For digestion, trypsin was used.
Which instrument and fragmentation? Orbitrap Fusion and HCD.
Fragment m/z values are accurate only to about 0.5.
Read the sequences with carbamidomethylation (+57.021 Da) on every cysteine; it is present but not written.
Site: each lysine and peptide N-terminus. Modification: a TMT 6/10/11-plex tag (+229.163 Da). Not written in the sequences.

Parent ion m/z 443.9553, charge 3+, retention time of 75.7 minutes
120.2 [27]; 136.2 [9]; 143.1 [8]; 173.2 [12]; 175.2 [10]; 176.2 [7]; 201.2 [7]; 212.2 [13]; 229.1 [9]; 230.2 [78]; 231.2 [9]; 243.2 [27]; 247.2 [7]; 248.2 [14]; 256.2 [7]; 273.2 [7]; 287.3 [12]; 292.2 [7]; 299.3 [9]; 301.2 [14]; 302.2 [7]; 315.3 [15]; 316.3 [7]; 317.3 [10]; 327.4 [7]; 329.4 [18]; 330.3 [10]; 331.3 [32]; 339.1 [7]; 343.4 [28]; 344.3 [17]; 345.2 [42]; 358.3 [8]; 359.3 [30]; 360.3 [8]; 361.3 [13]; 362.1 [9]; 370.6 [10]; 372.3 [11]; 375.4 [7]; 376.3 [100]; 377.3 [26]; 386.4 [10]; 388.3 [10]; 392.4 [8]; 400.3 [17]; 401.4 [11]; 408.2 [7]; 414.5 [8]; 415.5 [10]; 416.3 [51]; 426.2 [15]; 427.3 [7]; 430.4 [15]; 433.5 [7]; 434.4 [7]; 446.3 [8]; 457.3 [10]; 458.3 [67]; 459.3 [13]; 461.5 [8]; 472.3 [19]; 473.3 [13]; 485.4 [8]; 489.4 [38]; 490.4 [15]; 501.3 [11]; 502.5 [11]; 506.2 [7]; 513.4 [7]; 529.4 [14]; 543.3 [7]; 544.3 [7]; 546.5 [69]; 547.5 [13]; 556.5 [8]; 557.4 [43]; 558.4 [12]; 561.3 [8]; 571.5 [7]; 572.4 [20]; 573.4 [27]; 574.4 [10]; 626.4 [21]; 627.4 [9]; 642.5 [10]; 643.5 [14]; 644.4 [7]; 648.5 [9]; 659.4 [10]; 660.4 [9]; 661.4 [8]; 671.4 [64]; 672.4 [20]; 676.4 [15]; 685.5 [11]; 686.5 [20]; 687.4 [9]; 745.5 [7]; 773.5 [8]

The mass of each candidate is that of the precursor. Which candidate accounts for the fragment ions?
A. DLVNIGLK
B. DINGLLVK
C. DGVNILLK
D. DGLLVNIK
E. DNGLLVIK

A

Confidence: very high, 99%
Fragment matches: 376.3 -> y1; 546.5 -> y3; 458.3 -> b2; 671.4 -> b4; 557.4 -> b3; 345.2 -> b1; 489.4 -> y2; 359.3 -> y1-NH3; 377.3 -> y1 M+1; 672.4 -> b4 M+1; 430.4 -> a2; 490.4 -> y2 M+1; 529.4 -> a3 or y3-NH3; 547.5 -> y3 M+1; 459.3 -> b2 M+1; 558.4 -> b3 M+1; 773.5 -> y5; 360.3 -> y1-NH3 M+1; 358.3 -> y1-H2O